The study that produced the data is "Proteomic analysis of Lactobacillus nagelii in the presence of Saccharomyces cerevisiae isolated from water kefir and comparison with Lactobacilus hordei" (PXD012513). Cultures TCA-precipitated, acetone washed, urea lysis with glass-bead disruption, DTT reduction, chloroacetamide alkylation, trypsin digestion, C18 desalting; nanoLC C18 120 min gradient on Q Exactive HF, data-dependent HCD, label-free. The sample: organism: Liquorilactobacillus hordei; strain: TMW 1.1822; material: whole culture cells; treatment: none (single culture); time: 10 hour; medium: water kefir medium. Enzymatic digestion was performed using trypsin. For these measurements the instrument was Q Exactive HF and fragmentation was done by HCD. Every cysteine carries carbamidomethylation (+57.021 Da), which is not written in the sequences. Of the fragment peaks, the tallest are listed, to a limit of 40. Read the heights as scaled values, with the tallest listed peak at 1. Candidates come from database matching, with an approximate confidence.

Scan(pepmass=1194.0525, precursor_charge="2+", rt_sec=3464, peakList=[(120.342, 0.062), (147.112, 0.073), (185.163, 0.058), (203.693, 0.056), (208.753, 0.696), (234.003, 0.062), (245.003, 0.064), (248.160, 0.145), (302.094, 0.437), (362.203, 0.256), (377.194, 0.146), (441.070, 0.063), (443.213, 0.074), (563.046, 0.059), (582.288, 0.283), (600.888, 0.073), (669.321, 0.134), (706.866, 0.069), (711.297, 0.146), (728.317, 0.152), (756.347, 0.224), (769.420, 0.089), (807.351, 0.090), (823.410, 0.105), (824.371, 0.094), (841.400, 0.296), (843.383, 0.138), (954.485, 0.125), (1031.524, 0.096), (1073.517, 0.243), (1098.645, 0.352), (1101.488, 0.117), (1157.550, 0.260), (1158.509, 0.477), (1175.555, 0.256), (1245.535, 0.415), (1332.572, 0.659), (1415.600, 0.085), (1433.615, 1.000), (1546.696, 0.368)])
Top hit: IVDDNGNLLTSSGGSNSSSGYNTK
Confidence: confident
Other contenders: none found
Modified residues: none
Elemental formula: C96H155N29O42
Theoretical neutral mass: 2386.0884 Da
Bond coverage: 15 of 23
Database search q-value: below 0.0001
Observed mass: 2386.090 Da
Stretches of unproven order: I1-D4, N5-N7, G14-N16, G20-Y21
Fragment assignments: y1 147.11, a2 185.16, y2 248.16, y3 362.20, b4 443.21, y5 582.29, y6 669.32, b7-17 711.30, b7 728.32, y7 756.35, b8-17 824.37, b8 841.40, y8 843.38, b9 954.49, y11 1101.49, y12 1158.51, y13 1245.54, y14 1332.57, y15-18 1415.60, y15 1433.62, y16 1546.70